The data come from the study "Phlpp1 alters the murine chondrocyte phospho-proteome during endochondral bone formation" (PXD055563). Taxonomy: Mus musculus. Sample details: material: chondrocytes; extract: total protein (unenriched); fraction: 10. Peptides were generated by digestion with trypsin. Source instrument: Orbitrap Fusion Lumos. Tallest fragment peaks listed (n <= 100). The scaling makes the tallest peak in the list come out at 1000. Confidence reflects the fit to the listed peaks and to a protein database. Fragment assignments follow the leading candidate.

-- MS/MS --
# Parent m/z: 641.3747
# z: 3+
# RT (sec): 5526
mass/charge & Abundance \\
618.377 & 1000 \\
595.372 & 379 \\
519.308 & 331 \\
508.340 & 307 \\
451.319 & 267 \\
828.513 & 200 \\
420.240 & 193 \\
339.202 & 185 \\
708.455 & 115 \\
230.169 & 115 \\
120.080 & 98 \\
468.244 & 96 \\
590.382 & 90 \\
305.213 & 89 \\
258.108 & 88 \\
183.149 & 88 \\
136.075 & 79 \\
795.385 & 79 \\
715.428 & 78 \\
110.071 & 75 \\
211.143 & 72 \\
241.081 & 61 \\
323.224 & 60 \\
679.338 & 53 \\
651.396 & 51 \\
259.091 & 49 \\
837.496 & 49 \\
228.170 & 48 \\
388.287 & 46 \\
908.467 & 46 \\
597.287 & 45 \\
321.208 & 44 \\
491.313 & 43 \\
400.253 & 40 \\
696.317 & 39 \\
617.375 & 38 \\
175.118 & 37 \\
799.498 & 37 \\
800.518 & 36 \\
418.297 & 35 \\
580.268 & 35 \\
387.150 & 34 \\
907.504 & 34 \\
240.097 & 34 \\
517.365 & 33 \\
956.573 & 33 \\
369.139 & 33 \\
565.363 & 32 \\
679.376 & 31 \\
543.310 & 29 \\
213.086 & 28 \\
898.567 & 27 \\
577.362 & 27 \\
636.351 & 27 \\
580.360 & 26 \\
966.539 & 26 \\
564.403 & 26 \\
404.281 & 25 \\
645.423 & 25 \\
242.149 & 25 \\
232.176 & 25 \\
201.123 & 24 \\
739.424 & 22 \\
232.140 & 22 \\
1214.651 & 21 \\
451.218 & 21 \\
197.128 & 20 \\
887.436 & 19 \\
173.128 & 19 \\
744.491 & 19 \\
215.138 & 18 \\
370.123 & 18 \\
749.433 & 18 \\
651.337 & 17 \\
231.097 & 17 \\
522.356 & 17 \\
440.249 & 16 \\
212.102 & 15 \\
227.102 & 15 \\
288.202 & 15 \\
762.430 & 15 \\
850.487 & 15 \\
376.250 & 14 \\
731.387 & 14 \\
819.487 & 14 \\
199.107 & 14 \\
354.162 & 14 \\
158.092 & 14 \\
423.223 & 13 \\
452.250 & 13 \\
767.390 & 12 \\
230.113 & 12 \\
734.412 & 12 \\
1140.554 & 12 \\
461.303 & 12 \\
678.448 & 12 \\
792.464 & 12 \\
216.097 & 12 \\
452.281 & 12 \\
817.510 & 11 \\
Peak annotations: internal LS-CO at 173.128; internal PL-CO at 183.149; internal VP at 197.128; internal LS at 201.123; internal PL at 211.143; internal QE-CO at 230.113; internal EE-CO at 231.097; internal QE-H2O at 240.097; internal EE-H2O at 241.081; internal LQ at 242.149; internal QE at 258.108; internal EE at 259.091; tag ion at 305.213; internal PLQ at 339.202; internal QEE-H2O at 369.139; internal QEE at 387.150; b1 at 420.240; y1 at 451.319; internal PLQE at 468.244; a2 at 491.313; y2 at 508.340; b2 at 519.308; y3-H2O at 577.362; a3 at 590.382; y3 at 595.372; internal PLQEE at 597.287; b3 at 618.377; y4 at 708.455; b4 at 715.428; a5 at 800.518; y5-H2O at 819.487; b5 at 828.513; y5 at 837.496; b6 at 956.573; y6 at 966.539; b8 at 1214.651
Matches:
  [TMTpro]-DVVPLQEELSGK[TMTpro] (very strong, 99%)
Modified residues: a TMTpro tag on the N-terminus and a TMTpro tag on K12; Chemical formula: C73[13C]14H146N16[15N]4O27; Matched intensity: 69%; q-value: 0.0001; From protein: FYVE and coiled-coil domain-containing protein 1 (Fyco1, Q8VDC1); Location: 442-453; Order not shown by the fragments: none